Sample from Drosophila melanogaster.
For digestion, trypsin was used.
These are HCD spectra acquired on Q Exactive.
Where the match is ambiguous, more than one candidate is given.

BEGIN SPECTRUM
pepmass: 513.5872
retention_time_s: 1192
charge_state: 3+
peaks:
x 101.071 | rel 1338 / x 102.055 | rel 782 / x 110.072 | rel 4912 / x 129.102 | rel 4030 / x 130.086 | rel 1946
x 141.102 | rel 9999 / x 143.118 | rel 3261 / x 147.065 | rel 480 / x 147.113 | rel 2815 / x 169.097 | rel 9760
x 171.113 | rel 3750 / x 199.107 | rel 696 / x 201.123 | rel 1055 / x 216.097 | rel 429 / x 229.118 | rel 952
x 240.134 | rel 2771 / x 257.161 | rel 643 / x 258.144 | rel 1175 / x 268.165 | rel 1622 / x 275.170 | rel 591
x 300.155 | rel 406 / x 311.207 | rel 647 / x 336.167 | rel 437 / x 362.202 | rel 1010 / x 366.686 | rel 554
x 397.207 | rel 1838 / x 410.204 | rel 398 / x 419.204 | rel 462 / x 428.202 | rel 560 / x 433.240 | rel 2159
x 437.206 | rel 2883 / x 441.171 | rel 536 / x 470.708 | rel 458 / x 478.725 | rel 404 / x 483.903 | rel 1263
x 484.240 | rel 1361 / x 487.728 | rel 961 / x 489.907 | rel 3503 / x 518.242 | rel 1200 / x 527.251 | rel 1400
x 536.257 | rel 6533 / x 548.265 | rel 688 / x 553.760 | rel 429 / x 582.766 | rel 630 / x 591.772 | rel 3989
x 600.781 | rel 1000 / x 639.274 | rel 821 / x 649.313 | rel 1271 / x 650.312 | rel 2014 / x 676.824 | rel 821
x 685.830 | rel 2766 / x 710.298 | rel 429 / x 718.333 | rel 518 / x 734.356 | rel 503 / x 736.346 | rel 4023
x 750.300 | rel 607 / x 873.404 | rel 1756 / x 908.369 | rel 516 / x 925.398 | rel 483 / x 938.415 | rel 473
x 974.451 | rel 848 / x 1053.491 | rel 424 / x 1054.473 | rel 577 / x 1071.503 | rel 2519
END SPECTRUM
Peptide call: APAVEPTHSTDASQK
How sure: 0.99
Modifications: none
Monoisotopic mass: 1537.7372 Da
Precursor mass error: +1.6 ppm
Bond coverage: 14 of 14
Fragment annotation:
- 101.071: Imm-Q
- 102.055: Imm-E
- 110.072: Imm-H
- 129.102: y(1)-18
- 130.086: y(1)-17
- 141.102: a(2)
- 143.118: internal AV-28
- 147.113: y(1)
- 169.097: b(2)
- 171.113: internal AV
- 199.107: internal PT
- 201.123: internal VE-28
- 216.097: internal SQ
- 229.118: internal VE
- 240.134: b(3)
- 257.161: y(2)-18
- 258.144: y(2)-17
- 268.165: internal PAV
- 275.170: y(2)
- 300.155: internal AVE
- 336.167: internal PTH
- 362.202: y(3)
- 397.207: internal PAVE
- 428.202: y(8)-18^2
- 433.240: y(4)
- 437.206: y(8)^2
- 441.171: internal HSTD
- 478.725: y(9)-18^2
- 487.728: y(9)^2
- 489.907: y(14)^3
- 527.251: y(10)-18^2
- 536.257: y(10)^2
- 548.265: y(5)
- 553.760: b(11)^2
- 591.772: y(11)-18^2
- 600.781: y(11)^2
- 639.274: internal PTHSTD
- 649.313: y(6)
- 650.312: y(12)^2
- 676.824: y(13)-18^2
- 685.830: y(13)^2
- 718.333: y(7)-18
- 734.356: y(14)^2
- 736.346: y(7)
- 873.404: y(8)
- 974.451: y(9)
- 1053.491: y(10)-18
- 1054.473: y(10)-17
- 1071.503: y(10)